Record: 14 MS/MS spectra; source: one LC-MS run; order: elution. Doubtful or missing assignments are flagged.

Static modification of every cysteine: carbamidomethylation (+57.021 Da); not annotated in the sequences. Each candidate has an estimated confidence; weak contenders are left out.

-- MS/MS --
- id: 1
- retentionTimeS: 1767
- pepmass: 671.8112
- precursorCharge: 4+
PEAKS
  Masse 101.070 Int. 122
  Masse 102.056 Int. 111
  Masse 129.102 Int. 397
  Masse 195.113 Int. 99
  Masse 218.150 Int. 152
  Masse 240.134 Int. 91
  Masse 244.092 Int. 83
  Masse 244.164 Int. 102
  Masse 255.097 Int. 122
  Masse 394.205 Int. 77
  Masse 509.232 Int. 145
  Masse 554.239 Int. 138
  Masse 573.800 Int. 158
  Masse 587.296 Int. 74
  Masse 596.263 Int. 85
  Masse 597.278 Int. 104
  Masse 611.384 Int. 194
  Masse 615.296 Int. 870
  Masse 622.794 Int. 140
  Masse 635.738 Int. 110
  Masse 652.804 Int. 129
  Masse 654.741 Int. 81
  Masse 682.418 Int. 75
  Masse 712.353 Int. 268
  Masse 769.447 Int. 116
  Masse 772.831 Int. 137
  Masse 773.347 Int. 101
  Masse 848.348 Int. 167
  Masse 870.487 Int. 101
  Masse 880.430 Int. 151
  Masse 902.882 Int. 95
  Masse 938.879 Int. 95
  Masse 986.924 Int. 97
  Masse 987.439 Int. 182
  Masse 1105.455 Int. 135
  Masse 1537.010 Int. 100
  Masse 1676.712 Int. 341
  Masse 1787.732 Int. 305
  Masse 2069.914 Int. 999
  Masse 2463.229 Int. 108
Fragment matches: {"y2 +AK": 218.150, "y7": 848.348, "y9 +EQ": 1105.455, "y11(2+) +AK": 652.804, "y14 +DQE": 1676.712, "y15(2+) +Q": 902.882, "y17(2+) +PA": 986.924, "y18 +P": 2069.914, "b5": 615.296, "b6 +P": 712.353, "b8 +PA": 880.430, "y1-H2O": 129.102, "y13-NH3(2+)": 772.831, "y15-NH3": 1787.732, "b2-H2O": 240.134, "b5-H2O": 597.278, "a5": 587.296, "PP internal": 195.113, "QD internal": 244.092, "PPAQ internal": 394.205, "PPAQD internal": 509.232, "Q immonium": 101.070, "E immonium": 102.056}
Assignment: KEDLEPPAQDQEAKEQEENEEAK 90%

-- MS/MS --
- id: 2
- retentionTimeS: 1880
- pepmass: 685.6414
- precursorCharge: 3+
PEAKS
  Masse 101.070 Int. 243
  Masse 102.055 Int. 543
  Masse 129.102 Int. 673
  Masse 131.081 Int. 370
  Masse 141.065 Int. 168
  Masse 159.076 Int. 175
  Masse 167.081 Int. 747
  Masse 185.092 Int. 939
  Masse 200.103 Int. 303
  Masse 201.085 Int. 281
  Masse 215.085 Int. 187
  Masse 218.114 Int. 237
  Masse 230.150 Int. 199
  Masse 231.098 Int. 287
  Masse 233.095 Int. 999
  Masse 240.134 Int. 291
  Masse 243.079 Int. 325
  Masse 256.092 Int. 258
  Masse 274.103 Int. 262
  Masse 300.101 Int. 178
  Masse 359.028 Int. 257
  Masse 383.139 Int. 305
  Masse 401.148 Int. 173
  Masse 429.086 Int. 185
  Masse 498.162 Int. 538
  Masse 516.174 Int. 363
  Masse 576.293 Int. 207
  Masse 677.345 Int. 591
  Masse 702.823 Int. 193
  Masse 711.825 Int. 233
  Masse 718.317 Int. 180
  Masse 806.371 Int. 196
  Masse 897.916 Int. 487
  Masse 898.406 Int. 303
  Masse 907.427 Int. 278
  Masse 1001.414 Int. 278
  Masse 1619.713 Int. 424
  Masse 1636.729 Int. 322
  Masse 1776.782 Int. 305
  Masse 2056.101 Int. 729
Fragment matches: {"y2 +QA": 218.114, "y5 +KTE": 576.293, "y6 +T": 677.345, "y7 +E": 806.371, "y8 +T": 907.427, "y12(2+)": 711.825, "y14 +DV": 1636.729, "y16(2+) +GT": 897.916, "y2-H2O": 200.103, "y2-NH3": 201.085, "y12-H2O(2+)": 702.823, "y14-NH3": 1619.713, "y16-H2O": 1776.782, "b2-H2O": 243.079, "b3-H2O": 300.101, "b4-H2O": 401.148, "b5-H2O": 516.174, "b9-H2O": 1001.414, "a1": 102.055, "a2": 233.095, "GT-CO internal": 131.081, "GT-H2O internal": 141.065, "GT internal": 159.076, "TK internal": 230.150, "ET internal": 231.098, "GTD-H2O internal": 256.092, "GTD internal": 274.103, "Q immonium": 101.070}
Assignment: EMGTDVEKEETETKTEQA 90%

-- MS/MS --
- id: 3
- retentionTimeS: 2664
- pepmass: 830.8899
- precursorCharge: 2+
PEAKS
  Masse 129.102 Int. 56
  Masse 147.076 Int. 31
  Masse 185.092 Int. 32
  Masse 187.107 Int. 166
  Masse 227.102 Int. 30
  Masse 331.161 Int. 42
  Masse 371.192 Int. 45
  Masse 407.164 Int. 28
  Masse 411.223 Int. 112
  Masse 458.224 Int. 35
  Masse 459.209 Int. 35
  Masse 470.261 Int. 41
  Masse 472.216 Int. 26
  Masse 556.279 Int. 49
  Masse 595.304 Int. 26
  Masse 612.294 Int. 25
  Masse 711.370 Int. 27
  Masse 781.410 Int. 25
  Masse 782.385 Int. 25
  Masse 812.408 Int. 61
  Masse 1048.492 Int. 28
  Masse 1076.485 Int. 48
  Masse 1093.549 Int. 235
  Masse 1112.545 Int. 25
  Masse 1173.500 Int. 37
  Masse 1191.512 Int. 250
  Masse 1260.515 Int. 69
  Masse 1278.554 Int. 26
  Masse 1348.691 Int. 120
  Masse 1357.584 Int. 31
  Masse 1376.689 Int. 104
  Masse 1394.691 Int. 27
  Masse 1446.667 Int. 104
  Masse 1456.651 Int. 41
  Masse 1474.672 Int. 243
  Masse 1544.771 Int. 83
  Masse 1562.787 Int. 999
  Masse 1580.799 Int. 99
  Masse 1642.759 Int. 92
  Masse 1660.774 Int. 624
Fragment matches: {"y5": 458.224, "b2 +VS": 187.107, "b4 +SP": 371.192, "b15": 1474.672, "b15-H2O": 1456.651, "parent": 1660.774}
Assignment: VSSPQSQSFPSASSPAP 50%; else INEEHLHMAQSSPAP 10%
Another sequence also explains some of the peaks.

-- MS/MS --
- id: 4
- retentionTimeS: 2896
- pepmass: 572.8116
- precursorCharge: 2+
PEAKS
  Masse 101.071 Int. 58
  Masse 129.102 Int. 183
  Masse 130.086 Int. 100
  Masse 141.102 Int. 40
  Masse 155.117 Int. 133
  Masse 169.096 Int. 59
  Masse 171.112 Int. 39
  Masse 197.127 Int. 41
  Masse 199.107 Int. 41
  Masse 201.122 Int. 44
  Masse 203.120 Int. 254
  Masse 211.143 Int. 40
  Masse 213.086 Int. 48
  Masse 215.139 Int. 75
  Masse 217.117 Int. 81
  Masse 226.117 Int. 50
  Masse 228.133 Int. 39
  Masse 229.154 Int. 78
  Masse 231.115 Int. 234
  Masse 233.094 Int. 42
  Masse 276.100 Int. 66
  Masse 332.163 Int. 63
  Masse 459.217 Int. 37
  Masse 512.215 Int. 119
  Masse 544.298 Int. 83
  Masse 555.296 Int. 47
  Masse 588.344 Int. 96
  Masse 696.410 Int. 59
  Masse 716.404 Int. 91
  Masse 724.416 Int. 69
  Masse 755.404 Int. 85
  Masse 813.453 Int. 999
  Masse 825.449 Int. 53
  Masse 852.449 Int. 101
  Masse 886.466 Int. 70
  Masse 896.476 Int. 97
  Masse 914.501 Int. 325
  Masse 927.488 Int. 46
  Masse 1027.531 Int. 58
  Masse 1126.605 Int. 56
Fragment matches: none made
Assignment: no reliable match

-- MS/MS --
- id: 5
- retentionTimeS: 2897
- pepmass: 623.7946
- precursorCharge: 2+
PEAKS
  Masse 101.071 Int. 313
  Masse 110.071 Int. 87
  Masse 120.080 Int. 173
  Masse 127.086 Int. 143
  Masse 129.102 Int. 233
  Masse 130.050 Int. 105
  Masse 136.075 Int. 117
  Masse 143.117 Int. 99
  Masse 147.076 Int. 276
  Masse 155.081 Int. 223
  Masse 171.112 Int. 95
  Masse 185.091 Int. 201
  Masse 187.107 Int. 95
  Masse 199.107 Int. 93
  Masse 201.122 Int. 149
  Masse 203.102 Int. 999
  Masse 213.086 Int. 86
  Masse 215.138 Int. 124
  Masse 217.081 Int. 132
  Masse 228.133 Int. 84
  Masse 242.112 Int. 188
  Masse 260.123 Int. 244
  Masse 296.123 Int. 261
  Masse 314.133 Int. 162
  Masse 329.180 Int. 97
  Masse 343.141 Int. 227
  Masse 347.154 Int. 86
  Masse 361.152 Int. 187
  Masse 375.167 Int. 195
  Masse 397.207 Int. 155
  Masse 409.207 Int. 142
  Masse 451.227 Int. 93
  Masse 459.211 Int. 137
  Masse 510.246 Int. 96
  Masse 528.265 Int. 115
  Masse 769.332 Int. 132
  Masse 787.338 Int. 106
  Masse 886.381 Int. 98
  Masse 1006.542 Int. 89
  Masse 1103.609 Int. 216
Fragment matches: {"y2 +PS": 203.102, "y3 +G": 260.123, "y4 +S": 347.154, "b2 +DP": 213.086, "b3 +T": 314.133, "b5 +IT": 528.265, "b8 +DGS": 787.338, "y3-H2O": 242.112, "b3-H2O": 296.123, "b4-H2O": 409.207, "b8-H2O": 769.332, "a2": 185.091, "GP-CO internal": 127.086, "GP internal": 155.081, "PT-CO internal": 171.112, "PT internal": 199.107, "SL internal": 201.122, "TI internal": 215.138, "TD internal": 217.081}
Assignment: DPTITDGSLSGPS 99%

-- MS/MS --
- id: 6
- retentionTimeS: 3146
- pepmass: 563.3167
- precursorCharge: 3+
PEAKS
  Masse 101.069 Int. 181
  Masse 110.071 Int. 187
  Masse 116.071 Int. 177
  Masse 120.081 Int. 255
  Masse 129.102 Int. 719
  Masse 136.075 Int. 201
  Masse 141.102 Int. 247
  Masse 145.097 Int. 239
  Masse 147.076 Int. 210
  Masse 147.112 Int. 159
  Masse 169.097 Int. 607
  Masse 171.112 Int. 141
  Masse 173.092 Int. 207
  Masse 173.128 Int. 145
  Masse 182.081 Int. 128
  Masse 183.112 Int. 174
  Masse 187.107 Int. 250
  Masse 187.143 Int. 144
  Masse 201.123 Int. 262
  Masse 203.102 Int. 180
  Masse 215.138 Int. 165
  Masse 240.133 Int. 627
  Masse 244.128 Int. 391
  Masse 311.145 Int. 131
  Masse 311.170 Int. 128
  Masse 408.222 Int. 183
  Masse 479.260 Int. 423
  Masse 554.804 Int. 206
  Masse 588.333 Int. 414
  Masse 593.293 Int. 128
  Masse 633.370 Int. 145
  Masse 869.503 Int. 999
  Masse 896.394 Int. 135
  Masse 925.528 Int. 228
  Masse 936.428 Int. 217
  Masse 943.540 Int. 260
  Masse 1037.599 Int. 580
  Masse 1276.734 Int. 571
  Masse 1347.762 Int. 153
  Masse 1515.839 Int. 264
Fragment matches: {"y1 +K": 147.112, "y8": 869.503, "y10 +PA": 1037.599, "y13 +PAA": 1276.734, "y14 +A": 1347.762, "y16 +PA": 1515.839, "b2 +TA": 173.092, "y1-H2O": 129.102, "a2": 145.097, "APA internal": 240.133, "APAA internal": 311.170, "PAAPA internal": 408.222, "PAAPAA internal": 479.260}
Assignment: TAPAAPAAPAPAEKTPVK 90%

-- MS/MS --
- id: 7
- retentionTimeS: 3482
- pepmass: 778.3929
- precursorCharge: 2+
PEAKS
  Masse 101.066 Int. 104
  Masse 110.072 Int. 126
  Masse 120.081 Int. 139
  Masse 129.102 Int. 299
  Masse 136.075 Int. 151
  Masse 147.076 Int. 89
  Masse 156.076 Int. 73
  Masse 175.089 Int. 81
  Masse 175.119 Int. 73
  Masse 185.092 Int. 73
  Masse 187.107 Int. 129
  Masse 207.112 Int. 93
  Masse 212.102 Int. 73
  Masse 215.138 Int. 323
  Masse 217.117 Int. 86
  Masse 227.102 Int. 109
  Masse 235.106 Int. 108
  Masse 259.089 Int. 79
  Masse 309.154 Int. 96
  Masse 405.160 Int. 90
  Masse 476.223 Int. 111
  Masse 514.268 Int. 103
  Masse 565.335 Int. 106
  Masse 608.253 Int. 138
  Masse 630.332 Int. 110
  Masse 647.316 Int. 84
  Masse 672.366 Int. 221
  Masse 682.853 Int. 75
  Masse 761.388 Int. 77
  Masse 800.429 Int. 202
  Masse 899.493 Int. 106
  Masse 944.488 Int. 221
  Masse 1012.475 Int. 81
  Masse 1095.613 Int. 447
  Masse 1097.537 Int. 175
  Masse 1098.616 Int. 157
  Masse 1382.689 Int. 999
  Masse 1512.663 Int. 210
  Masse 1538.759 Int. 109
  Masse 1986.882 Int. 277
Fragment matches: {"y1 +R": 175.119, "y6": 672.366, "y7 +Q": 800.429, "y8 +V": 899.493, "y10 +PV": 1095.613, "a2": 175.089}
Assignment: AMEEPVVQPSVVDR 90%

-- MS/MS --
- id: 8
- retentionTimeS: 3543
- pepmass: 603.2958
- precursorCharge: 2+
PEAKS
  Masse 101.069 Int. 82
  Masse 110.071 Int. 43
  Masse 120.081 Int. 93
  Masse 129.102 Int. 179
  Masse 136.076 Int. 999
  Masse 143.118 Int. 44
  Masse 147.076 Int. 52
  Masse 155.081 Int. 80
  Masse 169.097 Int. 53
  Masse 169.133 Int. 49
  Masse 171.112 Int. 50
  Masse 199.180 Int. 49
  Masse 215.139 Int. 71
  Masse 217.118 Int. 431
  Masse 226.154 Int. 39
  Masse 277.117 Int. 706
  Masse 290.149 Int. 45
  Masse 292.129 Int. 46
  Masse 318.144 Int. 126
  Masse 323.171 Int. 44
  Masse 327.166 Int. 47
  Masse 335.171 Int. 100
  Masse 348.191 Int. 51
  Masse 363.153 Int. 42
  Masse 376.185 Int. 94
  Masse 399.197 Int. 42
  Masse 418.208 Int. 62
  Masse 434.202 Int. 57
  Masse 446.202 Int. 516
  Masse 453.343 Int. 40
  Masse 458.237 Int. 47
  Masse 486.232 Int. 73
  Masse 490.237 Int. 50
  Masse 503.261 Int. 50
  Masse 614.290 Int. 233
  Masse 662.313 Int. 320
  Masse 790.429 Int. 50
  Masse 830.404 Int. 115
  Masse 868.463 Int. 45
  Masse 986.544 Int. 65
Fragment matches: {"y2 +PT": 217.118, "y6": 662.313, "y8 +PA": 830.404, "b2 +(+42.01)-AY": 277.117, "b3 +V": 376.185, "y3-H2O": 327.166, "a3": 348.191, "PG internal": 155.081, "PA internal": 169.097, "YQ internal": 292.129, "PGY internal": 318.144, "PAPG internal": 323.171, "PGYQ internal": 446.202, "PAPGY internal": 486.232, "PAPGYQ internal": 614.290, "Y immonium": 136.076}
Assignment: (+42.01)-AYVPAPGYQPT 90%

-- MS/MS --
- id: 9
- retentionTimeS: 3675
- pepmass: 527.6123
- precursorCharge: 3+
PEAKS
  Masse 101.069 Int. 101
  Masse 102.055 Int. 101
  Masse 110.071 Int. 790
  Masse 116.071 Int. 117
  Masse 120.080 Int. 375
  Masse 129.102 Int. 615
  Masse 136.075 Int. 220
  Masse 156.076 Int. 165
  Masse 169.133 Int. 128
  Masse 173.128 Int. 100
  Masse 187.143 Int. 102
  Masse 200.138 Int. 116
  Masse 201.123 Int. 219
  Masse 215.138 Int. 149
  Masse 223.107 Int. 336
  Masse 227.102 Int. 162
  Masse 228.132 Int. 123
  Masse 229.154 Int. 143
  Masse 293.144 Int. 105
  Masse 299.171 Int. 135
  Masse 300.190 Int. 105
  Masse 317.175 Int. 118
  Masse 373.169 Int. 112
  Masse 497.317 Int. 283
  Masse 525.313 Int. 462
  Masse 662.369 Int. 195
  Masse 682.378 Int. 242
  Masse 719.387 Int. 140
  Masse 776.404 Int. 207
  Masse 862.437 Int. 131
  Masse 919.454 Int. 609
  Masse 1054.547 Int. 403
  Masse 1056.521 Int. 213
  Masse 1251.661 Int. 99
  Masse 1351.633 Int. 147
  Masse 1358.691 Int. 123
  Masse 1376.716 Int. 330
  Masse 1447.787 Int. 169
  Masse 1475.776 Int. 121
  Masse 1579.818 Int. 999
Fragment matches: {"y10": 862.437, "y11 +G": 919.454, "y12 +H": 1056.521, "b5": 525.313, "b6 +H": 662.369, "b7 +G": 719.387, "b8 +G": 776.404, "b15": 1376.716, "b16 +V": 1475.776, "b15-H2O": 1358.691, "a5": 497.317, "a16": 1447.787, "H immonium": 110.071}
Assignment: RAPSIHGGSGGRGVSVS 90%

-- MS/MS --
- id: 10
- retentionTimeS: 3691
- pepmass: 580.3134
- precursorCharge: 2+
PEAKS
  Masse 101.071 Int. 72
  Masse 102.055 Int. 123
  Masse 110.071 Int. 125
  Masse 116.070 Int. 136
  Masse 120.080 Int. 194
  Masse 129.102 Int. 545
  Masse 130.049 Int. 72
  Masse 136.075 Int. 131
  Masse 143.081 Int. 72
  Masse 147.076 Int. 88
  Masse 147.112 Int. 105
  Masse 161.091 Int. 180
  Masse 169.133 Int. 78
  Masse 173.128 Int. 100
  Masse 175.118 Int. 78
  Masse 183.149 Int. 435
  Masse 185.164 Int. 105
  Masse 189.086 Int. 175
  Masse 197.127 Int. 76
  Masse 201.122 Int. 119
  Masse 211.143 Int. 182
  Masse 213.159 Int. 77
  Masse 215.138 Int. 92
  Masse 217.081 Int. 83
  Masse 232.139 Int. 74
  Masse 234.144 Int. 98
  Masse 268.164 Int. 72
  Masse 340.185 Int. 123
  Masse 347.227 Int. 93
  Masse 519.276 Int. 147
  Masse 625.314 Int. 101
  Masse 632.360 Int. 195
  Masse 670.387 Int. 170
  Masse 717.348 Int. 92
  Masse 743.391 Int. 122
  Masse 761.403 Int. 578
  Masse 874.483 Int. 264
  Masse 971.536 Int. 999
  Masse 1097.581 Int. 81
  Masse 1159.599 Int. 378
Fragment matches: {"y1 +K": 147.112, "y2 +S": 234.144, "y3 +I": 347.227, "y5 +GD": 519.276, "y6 +L": 632.360, "y7 +E": 761.403, "y8 +I": 874.483, "y9 +P": 971.536, "b2 +TS": 189.086, "y1-H2O": 129.102, "y7-H2O": 743.391, "a2": 161.091, "IS-CO internal": 173.128, "PI-CO internal": 183.149, "IS internal": 201.122, "PI internal": 211.143, "PIE internal": 340.185, "PIELGD internal": 625.314, "E immonium": 102.055}
Assignment: TSPIELGDISK 99%

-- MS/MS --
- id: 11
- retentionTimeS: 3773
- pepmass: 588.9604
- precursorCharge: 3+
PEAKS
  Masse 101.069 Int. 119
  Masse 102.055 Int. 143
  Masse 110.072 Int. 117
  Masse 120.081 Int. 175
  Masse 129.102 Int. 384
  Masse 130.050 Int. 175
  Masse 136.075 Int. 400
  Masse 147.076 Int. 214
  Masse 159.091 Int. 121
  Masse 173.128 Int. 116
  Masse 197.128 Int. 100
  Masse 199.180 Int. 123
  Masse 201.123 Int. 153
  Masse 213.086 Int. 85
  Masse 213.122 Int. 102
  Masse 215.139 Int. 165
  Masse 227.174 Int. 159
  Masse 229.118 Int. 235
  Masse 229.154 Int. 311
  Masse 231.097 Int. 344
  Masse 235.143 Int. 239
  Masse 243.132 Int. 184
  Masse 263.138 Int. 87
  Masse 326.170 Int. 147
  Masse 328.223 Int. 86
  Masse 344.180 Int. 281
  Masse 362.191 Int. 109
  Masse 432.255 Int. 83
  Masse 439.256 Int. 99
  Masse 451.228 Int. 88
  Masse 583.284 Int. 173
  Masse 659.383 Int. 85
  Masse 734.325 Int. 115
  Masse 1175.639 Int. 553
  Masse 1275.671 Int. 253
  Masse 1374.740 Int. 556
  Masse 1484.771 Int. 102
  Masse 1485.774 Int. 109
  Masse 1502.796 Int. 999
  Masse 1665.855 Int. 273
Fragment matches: {"y1 +Q": 147.076, "b5": 583.284, "y1-NH3": 130.050, "E immonium": 102.055, "W immonium": 159.091}
Assignment: KNNPEPWNKLGPNEQ 60%

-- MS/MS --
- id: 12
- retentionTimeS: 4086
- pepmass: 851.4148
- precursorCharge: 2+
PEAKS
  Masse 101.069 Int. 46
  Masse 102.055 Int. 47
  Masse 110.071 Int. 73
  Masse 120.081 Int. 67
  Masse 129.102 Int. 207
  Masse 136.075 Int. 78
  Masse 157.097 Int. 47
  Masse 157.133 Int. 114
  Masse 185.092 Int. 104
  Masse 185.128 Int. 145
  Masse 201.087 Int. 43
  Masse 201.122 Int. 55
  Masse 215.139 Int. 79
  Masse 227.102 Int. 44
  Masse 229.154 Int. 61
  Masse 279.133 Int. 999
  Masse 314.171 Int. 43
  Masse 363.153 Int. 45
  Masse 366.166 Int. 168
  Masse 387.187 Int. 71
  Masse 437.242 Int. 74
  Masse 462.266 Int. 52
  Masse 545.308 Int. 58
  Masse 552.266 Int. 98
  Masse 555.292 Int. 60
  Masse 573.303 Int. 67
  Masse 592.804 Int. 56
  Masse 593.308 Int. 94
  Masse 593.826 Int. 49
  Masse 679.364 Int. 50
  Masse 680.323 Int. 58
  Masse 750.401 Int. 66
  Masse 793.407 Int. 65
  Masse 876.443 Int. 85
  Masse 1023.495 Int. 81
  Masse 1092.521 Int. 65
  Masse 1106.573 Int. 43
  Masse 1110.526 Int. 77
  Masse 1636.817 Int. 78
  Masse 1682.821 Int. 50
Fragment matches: {"y2 +PY": 279.133, "y3 +S": 366.166, "b2 +AL": 185.128, "b3 +E": 314.171, "b7": 750.401, "b10 +DQL": 1106.573, "a2": 157.133, "SP-CO internal": 157.097, "SP internal": 185.092, "LT internal": 215.139, "EP internal": 227.102, "LEPP internal": 437.242, "PPLED internal": 552.266, "PPLEDQ internal": 680.323, "E immonium": 102.055, "Y immonium": 136.075}
Assignment: ALEPPLEDQLTESPY 90%

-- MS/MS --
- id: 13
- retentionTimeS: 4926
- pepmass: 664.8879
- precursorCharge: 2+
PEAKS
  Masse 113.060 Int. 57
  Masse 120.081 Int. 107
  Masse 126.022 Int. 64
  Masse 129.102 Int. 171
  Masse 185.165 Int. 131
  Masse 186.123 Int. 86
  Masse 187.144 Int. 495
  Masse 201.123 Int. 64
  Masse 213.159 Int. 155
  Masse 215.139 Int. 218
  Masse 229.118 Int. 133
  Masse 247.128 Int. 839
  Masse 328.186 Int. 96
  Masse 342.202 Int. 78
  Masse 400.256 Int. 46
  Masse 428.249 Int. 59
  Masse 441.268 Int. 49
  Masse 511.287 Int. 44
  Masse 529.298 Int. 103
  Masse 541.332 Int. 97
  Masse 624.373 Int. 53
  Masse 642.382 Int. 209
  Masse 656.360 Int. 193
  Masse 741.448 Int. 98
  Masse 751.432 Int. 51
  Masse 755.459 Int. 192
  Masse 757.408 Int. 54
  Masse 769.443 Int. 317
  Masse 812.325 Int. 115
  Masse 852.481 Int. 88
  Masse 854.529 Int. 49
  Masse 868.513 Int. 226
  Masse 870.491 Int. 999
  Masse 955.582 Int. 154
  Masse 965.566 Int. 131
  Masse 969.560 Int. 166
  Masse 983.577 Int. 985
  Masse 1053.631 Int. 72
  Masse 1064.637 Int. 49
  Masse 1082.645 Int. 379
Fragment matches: {"y2 +LD": 247.128, "b2 +TI": 215.139, "b4 +GK": 400.256, "b5 +E": 529.298, "b6 +I": 642.382, "b7 +I": 755.459, "b8 +D": 870.491, "b9 +L": 983.577, "b10 +V": 1082.645, "y2-H2O": 229.118, "y3-H2O": 328.186, "y4-H2O": 441.268, "b5-H2O": 511.287, "b6-H2O": 624.373, "b8-H2O": 852.481, "b9-H2O": 965.566, "b10-H2O": 1064.637, "a2": 187.144, "a9": 955.582, "LV-CO internal": 185.165, "GK internal": 186.123, "LV internal": 213.159, "IID internal": 342.202, "IGKE internal": 428.249}
Assignment: TIGKEIIDLVLD 99%

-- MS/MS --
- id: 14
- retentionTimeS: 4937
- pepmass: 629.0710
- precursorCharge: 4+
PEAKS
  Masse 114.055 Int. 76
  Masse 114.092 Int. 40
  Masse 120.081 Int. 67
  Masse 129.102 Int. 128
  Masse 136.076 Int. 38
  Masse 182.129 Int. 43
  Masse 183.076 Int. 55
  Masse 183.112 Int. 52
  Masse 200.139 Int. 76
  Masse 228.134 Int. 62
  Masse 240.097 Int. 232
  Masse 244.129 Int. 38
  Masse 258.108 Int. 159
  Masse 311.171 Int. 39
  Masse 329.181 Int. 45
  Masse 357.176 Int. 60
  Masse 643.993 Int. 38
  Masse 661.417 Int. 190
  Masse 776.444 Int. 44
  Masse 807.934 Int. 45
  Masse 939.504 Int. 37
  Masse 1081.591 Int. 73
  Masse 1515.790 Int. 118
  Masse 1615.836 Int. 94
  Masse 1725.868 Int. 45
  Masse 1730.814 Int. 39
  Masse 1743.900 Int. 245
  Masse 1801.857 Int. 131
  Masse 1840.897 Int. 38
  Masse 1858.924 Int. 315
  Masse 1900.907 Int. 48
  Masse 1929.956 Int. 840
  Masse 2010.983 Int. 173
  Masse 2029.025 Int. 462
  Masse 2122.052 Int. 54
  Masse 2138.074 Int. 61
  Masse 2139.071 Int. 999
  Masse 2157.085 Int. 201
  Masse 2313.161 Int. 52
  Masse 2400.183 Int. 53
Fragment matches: {"y5": 661.417, "y6 +D": 776.444, "y7 +Y": 939.504, "y11": 1515.790, "y12(2+) +V": 807.934, "y13 +E": 1743.900, "y14 +D": 1858.924, "y15 +A": 1929.956, "y15(3+)": 643.993, "y16 +V": 2029.025, "y17 +Q": 2157.085, "y19 +GV": 2313.161, "b1 +(+42.01)-A": 114.055, "b3 +SG": 258.108, "b4 +V": 357.176, "y1-H2O": 129.102, "y14-H2O": 1840.897, "y17-H2O": 2139.071, "b2-H2O": 183.076, "b3-H2O": 240.097, "a4": 329.181, "VQ-CO internal": 200.139, "VQ internal": 228.134, "SGV internal": 244.129, "F immonium": 120.081, "Y immonium": 136.076}
Assignment: (+42.01)-ASGVQVADEVCRIFYDMKVRK 99%

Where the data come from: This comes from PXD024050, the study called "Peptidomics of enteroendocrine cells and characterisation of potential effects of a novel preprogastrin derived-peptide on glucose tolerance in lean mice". Taxon: Mus musculus. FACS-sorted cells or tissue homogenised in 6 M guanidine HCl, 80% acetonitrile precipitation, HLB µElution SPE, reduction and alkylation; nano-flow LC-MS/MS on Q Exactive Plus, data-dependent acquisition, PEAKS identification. Digestion: none; peptides measured without protease treatment.